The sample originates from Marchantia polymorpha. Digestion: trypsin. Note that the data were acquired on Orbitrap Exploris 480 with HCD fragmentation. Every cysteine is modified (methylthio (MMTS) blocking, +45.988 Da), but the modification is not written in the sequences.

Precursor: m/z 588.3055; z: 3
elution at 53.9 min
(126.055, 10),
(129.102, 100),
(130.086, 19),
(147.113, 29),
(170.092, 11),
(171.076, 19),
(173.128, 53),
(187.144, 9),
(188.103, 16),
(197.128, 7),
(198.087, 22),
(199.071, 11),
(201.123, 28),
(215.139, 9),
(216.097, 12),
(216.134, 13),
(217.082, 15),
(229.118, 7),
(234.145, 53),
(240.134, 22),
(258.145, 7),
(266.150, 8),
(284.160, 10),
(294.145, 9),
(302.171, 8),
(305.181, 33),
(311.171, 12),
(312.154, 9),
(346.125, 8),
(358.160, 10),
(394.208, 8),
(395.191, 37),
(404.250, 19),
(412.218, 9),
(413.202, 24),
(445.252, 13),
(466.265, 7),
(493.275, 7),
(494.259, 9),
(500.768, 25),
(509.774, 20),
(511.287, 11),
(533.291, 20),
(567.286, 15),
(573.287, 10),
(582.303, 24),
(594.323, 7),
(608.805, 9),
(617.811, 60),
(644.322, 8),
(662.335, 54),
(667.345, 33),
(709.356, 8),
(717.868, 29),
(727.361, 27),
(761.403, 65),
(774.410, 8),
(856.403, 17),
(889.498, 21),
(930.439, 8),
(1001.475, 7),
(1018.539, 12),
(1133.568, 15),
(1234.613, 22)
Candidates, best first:
  QSLTVTDEKVEEVASK (almost certain)
Mods: none
Precursor mass error: -2.8 ppm
Explained intensity: 86%
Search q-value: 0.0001
Protein's organism: Marchantia polymorpha
Precursor neutral mass: 1761.895 Da
Residues the ladder does not order: Q1-S2
Labelled peaks: y1 = 147.113, y2 = 234.145, y3 = 305.181, y4 = 404.250, y5 = 533.291, y6 = 662.335, y7 = 761.403, y8 = 889.498, y8++ = 445.252, y9 = 1018.539, y9++ = 509.774, y10 = 1133.568, y10++ = 567.286, y11 = 1234.613, y11++ = 617.811, y12++ = 667.345, y13++ = 717.868, y14++ = 774.410, b2 = 216.097, y1-H2O = 129.102, y1-NH3 = 130.086, y2-H2O = 216.134, y5-H2O++ = 258.145, y6-H2O = 644.322, y9-H2O++ = 500.768, y11-H2O++ = 608.805, y13-NH3++ = 709.356, b2-H2O = 198.087, b2-NH3 = 199.071, b3-H2O = 311.171, b3-NH3 = 312.154, b4-H2O = 412.218, b4-NH3 = 413.202, b5-H2O = 511.287, b7-H2O = 727.361, b8-H2O = 856.403, a2 = 188.103, precursor-H2O+++ = 582.303, internal SL-CO = 173.128, internal LT-CO = 187.144, internal LT-H2O = 197.128, internal SL = 201.123, internal LT = 215.139, internal TD = 217.082, internal VE = 229.118, internal SLT-H2O = 284.160, internal SLT = 302.171, internal TDE = 346.125, internal VEE = 358.160